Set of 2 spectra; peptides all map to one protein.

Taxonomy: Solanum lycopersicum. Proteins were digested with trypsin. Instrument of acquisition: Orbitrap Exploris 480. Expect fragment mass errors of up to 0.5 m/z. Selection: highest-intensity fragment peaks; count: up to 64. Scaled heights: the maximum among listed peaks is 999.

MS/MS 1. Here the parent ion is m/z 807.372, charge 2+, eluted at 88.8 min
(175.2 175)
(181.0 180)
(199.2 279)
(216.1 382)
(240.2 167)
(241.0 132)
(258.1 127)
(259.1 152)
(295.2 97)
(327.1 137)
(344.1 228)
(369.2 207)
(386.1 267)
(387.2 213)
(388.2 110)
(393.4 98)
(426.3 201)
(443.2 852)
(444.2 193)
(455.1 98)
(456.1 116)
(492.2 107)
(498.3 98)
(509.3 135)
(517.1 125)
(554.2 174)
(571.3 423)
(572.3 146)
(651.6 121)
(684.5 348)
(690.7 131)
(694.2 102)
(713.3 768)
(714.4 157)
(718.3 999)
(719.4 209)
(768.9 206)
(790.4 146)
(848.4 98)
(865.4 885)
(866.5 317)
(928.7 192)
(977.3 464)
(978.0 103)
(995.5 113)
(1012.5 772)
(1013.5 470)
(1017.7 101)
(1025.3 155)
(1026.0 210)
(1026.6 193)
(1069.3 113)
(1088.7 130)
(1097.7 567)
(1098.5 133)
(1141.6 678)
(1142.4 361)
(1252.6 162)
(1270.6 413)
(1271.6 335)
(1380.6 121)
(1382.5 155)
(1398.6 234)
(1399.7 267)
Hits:
1. SQQEEFFFQGPGGR: 99%
Peak identities:
| m/z | ion |
|---|---|
| 175.2 | y1 |
| 216.1 | b2 |
| 327.1 | b3-17 |
| 344.1 | b3 |
| 369.2 | y4-17 |
| 386.1 | y4 |
| 443.2 | y5 |
| 444.2 | y5 13C |
| 455.1 | b4-18 |
| 456.1 | b4-17 |
| 554.2 | y6-17 |
| 571.3 | y6 |
| 572.3 | y6 13C |
| 718.3 | y7 |
| 719.4 | y7 13C |
| 848.4 | y8-17 |
| 865.4 | y8 |
| 866.5 | y8 13C |
| 995.5 | y9-17 |
| 1012.5 | y9 |
| 1013.5 | y9 13C |
| 1141.6 | y10 |
| 1142.4 | y10 13C |
| 1252.6 | y11-18 |
| 1270.6 | y11 |
| 1271.6 | y11 13C |
| 1382.5 | b12 |
| 1398.6 | y12 |

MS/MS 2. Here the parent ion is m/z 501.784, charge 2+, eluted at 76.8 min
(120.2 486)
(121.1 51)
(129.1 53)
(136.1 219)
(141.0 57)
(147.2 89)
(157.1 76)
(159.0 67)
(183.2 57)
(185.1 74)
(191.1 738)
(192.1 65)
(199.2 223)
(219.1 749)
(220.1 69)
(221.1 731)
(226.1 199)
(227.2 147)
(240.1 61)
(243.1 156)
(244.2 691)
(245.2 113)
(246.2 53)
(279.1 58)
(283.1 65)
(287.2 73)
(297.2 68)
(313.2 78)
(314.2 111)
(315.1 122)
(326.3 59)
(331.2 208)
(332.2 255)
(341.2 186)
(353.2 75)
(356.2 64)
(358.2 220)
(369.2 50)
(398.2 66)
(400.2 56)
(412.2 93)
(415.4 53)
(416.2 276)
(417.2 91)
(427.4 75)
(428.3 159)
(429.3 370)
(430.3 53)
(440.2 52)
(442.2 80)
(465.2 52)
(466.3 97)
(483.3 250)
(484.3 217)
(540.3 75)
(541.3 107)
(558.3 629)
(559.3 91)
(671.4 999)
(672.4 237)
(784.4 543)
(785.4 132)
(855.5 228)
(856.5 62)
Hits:
1. FAILEANPK: 99%
Peak identities:
| m/z | ion |
|---|---|
| 129.1 | y1-18 |
| 147.2 | y1 |
| 191.1 | a2 |
| 219.1 | b2 |
| 226.1 | y2-18 |
| 244.2 | y2 |
| 314.2 | b3-18 |
| 332.2 | b3 |
| 341.2 | y3-17 |
| 358.2 | y3 |
| 412.2 | y4-17 |
| 428.3 | y8(2+) or b4-17 |
| 429.3 | y4 |
| 430.3 | y4 13C |
| 540.3 | y5-18 |
| 541.3 | y5-17 |
| 558.3 | y5 |
| 559.3 | y5 13C |
| 671.4 | y6 |
| 672.4 | y6 13C |
| 784.4 | y7 |
| 785.4 | y7 13C |
| 855.5 | y8 |
| 856.5 | b8 |

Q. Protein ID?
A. Cupin type-1 domain-containing protein (A0A3Q7I5Y6).

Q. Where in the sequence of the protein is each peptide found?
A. FAILEANPK (31-39), SQQEEFFFQGPGGR (361-374).

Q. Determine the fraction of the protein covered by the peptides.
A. Coverage 6% (23/381 residues).